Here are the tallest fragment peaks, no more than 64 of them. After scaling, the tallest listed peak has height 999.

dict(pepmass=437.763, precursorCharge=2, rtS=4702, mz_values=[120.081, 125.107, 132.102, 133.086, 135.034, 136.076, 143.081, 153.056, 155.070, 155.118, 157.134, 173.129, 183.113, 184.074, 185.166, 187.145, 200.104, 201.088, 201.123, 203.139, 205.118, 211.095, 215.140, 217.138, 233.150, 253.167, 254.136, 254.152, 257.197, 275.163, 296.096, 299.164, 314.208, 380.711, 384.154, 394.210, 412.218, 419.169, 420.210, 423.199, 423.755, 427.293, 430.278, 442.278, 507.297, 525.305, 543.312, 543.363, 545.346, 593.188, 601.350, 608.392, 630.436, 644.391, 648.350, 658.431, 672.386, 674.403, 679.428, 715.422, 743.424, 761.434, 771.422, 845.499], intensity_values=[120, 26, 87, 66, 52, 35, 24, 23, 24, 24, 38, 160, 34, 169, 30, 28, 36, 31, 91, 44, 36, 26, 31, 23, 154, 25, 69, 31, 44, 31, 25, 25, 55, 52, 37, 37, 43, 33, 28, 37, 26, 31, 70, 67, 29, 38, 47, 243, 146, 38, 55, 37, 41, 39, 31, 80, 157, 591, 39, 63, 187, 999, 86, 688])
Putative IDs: {"LSMLRAAL": "99%"}
Modifications: none | Chemical formula: C38H71N11O10S | Calculated mass: 873.5106 Da | Explained intensity: 48% | Bonds covered: 7 of 7 | Protein match: P3 protein (SLC10A3, P09131) | Protein's organism: Homo sapiens | Measured neutral mass: 873.511 Da
Peak labels:
132.10 y1
143.08 internal AA
173.13 a2
183.11 b2-H2O
201.12 b2
203.14 y2
430.28 y4
543.36 y5
601.35 b5
644.39 a6
672.39 b6
674.40 y6
743.42 b7
761.43 y7

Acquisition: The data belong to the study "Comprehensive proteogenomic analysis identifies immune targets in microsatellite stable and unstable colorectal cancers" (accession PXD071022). Material from Homo sapiens was analysed. Experimental condition: material: primary tumor tissue (colon); clinical group: colorectal adenocarcinoma; extract: HLA class I peptides (W6/32 immunoprecipitation). The experiment did not involve protease digestion of the sample. Data acquired on Orbitrap Ascend.